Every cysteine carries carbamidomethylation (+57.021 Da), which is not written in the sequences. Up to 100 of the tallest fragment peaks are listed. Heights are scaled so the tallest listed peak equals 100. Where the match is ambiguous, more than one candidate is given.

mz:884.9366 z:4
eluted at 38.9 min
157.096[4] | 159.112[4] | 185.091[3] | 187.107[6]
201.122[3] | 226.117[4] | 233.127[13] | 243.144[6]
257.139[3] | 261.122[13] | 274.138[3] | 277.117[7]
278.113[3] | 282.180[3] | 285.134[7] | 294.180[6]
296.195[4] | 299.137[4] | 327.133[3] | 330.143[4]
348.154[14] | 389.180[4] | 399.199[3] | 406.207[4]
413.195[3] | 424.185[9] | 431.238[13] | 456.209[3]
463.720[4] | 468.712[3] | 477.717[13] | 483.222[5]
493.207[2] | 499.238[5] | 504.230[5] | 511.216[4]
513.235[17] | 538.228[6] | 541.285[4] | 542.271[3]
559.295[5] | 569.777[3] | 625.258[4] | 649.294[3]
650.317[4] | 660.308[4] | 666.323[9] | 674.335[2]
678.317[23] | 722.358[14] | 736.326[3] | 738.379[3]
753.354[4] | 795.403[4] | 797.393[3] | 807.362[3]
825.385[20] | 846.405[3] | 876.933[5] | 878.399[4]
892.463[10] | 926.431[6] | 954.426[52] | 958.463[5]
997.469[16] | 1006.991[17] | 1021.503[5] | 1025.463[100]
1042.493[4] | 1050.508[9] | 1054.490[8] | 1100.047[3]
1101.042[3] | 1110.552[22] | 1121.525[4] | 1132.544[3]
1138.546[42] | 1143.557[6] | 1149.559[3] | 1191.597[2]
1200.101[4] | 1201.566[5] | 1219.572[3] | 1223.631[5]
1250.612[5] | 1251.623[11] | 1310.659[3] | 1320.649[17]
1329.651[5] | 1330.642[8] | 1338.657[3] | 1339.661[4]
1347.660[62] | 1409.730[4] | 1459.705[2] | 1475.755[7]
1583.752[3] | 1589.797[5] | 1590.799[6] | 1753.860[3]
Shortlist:
- TRDFSAFEAILSVSPYYNKPTQEGIYQHFK | almost certain, 99%
PTMs: none
Matched intensity: 89%
Backbone bonds with an ion: 22 of 29
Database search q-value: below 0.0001
From protein: 4-hydroxy-tetrahydrodipicolinate synthase (dapA, A5FE82)
Position in protein: 93-122
Protein's organism: Flavobacterium johnsoniae
Order not fixed by the main ion series: T1-A6, G24-I25, F29-K30
Annotation:
294.180 → y2
431.238 → y3
559.295 → y4
722.358 → y5
892.463 → y7
1021.503 → y8
1149.559 → y9
1250.612 → y10
1347.660 → y11
674.335 → y11(2+)
1475.755 → y12
738.379 → y12(2+)
1589.797 → y13
795.403 → y13(2+)
876.933 → y14(2+)
958.463 → y15(2+)
1006.991 → y16(2+)
1050.508 → y17(2+)
1100.047 → y18(2+)
1143.557 → y19(2+)
1200.101 → y20(2+)
678.317 → b6
825.385 → b7
413.195 → b7(2+)
954.426 → b8
477.717 → b8(2+)
1025.463 → b9
513.235 → b9(2+)
1138.546 → b10
569.777 → b10(2+)
1251.623 → b11
1338.657 → b12
541.285 → y4-H2O
542.271 → y4-NH3
1132.544 → y9-NH3
1329.651 → y11-H2O
1330.642 → y11-NH3
660.308 → b6-H2O
468.712 → b8-H2O(2+)
504.230 → b9-H2O(2+)
1121.525 → b10-NH3
1320.649 → b12-H2O
650.317 → a6
797.393 → a7
926.431 → a8
997.469 → a9
1110.552 → a10
1223.631 → a11
1310.659 → a12
157.096 → internal SP-CO
159.112 → internal SV-CO
185.091 → internal SP
187.107 → internal SV
201.122 → internal LS
233.127 → internal PY-CO
243.144 → internal NK
257.139 → internal HF-CO
261.122 → internal PY
274.138 → internal SVS
277.117 → internal FE
278.113 → internal YN
285.134 → internal HF
299.137 → internal YY-CO
327.133 → internal YY
330.143 → internal AFE-H2O
348.154 → internal AFE
406.207 → internal YNK
424.185 → internal PYY
456.209 → internal PTQE
511.216 → internal SPYY
538.228 → internal PYYN
666.323 → internal PYYNK
1339.661 → b12 iso1
1590.799 → y13 iso1

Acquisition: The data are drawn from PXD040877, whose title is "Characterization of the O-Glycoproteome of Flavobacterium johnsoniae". The sample was obtained from Flavobacterium johnsoniae UW101. Experimental condition: strain: UW101; material: soluble fraction; extract: SDS-PAGE gel bands, trypsin digest. Peptides were generated by digestion with trypsin. Note that the instrument was Orbitrap Fusion Lumos.